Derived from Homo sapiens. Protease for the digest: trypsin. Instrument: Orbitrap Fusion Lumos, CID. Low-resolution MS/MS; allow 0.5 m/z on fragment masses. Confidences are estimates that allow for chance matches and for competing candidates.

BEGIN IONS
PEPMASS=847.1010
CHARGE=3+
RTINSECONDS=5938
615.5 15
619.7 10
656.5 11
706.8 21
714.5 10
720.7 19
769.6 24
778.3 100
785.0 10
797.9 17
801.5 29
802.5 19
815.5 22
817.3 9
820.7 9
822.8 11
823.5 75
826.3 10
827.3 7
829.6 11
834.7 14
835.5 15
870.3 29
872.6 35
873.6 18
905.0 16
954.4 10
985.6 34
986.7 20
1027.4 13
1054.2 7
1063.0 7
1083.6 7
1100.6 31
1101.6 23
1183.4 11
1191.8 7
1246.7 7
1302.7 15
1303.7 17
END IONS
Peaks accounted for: {"615.5": "y5", "714.5": "y6", "801.5": "y7", "872.6": "y8", "985.6": "y9", "1100.6": "y10", "619.7": "y11 2+", "656.5": "b4", "1302.7": "b10", "778.3": "b12 2+", "834.7": "b13 2+", "870.3": "b14 2+", "1183.4": "b20 2+", "1083.6": "y10-NH3", "720.7": "b11 2+ or y13-H2O 2+", "802.5": "y7 13C", "873.6": "y8 13C", "986.7": "y9 13C", "1101.6": "y10 13C"}
Call: [TMT6plex]-NQALNT[Dehydrated]DNYGHDLASVQALQR
ID confidence: possible, 40%
Alternatives: [TMT6plex]-NQALNTD[Dehydrated]NYGHDLASVQALQR [unlikely, 25%]; [TMT6plex]-NQALNTDNYGHD[Dehydrated]LASVQALQR [unlikely, 10%]; none of these [unlikely, 25%]
Observed mass: 2538.281 Da